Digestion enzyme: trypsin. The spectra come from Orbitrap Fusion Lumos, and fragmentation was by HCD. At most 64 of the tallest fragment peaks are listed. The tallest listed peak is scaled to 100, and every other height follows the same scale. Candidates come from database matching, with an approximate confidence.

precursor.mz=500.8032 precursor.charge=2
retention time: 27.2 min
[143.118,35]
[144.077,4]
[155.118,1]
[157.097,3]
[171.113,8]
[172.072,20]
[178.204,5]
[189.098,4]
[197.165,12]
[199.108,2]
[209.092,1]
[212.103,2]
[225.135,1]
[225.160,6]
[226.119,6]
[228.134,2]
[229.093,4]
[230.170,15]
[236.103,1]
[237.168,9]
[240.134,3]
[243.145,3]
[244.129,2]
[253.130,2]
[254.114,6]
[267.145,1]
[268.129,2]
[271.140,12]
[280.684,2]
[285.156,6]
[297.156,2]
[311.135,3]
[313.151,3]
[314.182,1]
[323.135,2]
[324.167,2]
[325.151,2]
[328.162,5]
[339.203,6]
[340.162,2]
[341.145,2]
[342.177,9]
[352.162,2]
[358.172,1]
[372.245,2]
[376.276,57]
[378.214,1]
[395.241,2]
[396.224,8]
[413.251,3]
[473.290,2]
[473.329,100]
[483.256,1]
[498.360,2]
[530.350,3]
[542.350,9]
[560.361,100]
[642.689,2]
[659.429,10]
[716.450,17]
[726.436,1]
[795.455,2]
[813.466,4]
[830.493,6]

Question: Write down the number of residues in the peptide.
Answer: A total of 8 residues.

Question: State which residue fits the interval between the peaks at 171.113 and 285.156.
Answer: The residue matching the gap of 114.043 is asparagine (N), residue mass 114.043.

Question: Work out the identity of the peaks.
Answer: 143.118 a2, 144.077 internal-NG-CO, 157.097 internal-GV, 171.113 b2, 172.072 internal-NG, 226.119 internal-GVS-H2O, 228.134 internal-IN, 230.170 cleaved tag, 244.129 internal-GVS, 267.145 b3-H2O, 268.129 b3-NH3, 271.140 internal-NGV, 285.156 b3, 314.182 a4, 324.167 b4-H2O, 325.151 b4-NH3, 342.177 b4, 358.172 internal-NGVS, 376.276 y1, 473.329 y2, 542.350 y3-H2O, 560.361 y3, 659.429 y4, 716.450 y5, 813.466 y6-NH3, 830.493 y6

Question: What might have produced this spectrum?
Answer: GINGVSPK(tmt) 99%

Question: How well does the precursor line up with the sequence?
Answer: A theoretical m/z of 500.8031 puts the error at +0.3 ppm.

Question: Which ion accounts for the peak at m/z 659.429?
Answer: m/z 659.429 is identified as y4, representing the last 4 residues (VSPK), charge 1+.

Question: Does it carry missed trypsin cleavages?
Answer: No.

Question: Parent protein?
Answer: Large ribosomal subunit protein uL30 (Rpl7, P14148), residues 119 to 126.